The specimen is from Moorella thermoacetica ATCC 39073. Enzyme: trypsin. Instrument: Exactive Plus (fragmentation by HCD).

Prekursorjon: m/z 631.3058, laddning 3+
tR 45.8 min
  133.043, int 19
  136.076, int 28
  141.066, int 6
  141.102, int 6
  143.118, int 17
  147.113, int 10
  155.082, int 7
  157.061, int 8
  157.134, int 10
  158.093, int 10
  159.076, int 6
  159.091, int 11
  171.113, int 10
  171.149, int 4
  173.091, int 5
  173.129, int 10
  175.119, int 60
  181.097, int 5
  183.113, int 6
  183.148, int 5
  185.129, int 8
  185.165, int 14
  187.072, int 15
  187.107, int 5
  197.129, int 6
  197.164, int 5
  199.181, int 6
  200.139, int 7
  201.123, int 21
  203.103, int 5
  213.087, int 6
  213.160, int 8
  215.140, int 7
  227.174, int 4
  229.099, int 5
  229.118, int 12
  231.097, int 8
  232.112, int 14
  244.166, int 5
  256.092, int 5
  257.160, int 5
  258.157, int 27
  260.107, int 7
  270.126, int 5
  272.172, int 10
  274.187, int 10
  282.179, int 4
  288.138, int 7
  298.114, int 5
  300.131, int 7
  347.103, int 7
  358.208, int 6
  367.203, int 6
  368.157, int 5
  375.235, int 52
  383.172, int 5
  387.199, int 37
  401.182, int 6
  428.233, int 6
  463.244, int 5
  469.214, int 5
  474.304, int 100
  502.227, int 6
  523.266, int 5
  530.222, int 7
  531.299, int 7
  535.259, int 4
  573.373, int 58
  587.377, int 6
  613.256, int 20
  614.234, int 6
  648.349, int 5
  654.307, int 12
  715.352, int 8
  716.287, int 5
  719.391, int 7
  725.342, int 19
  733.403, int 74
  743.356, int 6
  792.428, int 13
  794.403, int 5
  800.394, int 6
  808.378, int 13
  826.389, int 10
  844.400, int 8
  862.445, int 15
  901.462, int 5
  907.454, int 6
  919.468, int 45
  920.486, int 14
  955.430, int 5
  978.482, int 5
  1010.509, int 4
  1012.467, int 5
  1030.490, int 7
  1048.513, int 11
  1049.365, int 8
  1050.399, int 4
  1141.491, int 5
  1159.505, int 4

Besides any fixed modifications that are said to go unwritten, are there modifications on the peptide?
Yes, it is modified: carbamidomethylation on C11.

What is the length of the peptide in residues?
Residues: 16.

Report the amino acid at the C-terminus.
R, that is, arginine.

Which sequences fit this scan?
* EWKPMATEGEC(cam)VVTVR 99%

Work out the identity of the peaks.
Imm-C(cam) (133.043), AT-H2O internal (155.082), y1-NH3+ (158.093), EG-CO internal (159.076), Imm-W (159.091), AT internal (173.091), VT-CO internal (173.129), y1+ (175.119), VT-H2O internal (183.113), EG internal (187.072), VT internal (201.123), TE-CO internal (203.103), TE-H2O internal (213.087), PM internal (229.099), TE internal (231.097), C(cam)V-CO internal (232.112), y2-NH3+ (257.160), C(cam)V internal (260.107), y2+ (274.187), a2+ (288.138), GEC(cam) internal (347.103), y3-NH3+ (358.208), y6++ (367.203), y3+ (375.235), KPMA internal (428.233), y4+ (474.304), b4-H2O+ (523.266), y5+ (573.373), b5-H2O+ (654.307), b6-H2O+ (725.342), y6+ (733.403), b6+ (743.356), b7-H2O+ (826.389), b7+ (844.400), y7+ (862.445), y8-H2O+ (901.462), y8+ (919.468), b8-H2O+ (955.430), y9-H2O+ (1030.490), y9+ (1048.513), b10-H2O+ (1141.491), b10+ (1159.505)

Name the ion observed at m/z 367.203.
The m/z 367.203 peak is y6++, meaning the last 6 residues (CVVTVR), charge 2+.